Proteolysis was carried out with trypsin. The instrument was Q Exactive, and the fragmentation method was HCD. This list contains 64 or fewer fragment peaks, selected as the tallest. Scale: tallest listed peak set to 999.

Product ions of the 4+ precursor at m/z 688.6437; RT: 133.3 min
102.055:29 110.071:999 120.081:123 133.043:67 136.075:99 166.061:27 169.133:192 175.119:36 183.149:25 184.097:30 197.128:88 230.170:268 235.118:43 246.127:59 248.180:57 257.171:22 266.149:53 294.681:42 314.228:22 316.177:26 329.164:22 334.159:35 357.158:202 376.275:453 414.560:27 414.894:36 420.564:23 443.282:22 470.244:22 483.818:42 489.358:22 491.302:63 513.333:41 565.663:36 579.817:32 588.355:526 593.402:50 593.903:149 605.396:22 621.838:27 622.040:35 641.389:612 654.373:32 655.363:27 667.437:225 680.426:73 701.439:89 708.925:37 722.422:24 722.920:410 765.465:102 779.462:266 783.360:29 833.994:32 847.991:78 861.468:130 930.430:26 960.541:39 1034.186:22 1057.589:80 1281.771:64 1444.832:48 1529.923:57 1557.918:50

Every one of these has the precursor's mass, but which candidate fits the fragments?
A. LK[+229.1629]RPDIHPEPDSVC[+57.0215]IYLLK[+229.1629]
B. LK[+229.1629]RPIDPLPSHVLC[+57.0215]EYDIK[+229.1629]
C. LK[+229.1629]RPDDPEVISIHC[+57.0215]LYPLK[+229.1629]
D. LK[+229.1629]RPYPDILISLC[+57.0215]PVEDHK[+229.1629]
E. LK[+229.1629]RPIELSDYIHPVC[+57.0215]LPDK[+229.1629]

LK[+229.1629]RPIELSDYIHPVC[+57.0215]LPDK[+229.1629], option E. b and y ion matches: 3 for A, 3 for B, 3 for C, 4 for D and 19 for E.

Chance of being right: 99%
What each peak is: 102.055 is immonium E; 110.071 is immonium H; 133.043 is immonium C(cam); 136.075 is immonium Y; 169.133 is int(PV-CO); 197.128 is int(PV); 230.170 is whole tag; 235.118 is int(HP); 294.681 is y3++; 314.228 is b3++; 357.158 is int(PVC[+57.0215]); 376.275 is y1; 470.244 is int(PVC[+57.0215]L); 483.818 is b6++; 491.302 is y2; 565.663 is b12+++; 588.355 is y3; 641.389 is b9++; 654.373 is y9++; 701.439 is y4; 722.920 is b10++; 779.462 is b11++; 847.991 is b12++; 861.468 is y5; 960.541 is y6; 1057.589 is y7; 1281.771 is b9; 1444.832 is b10; 1529.923 is a11; 1557.918 is b11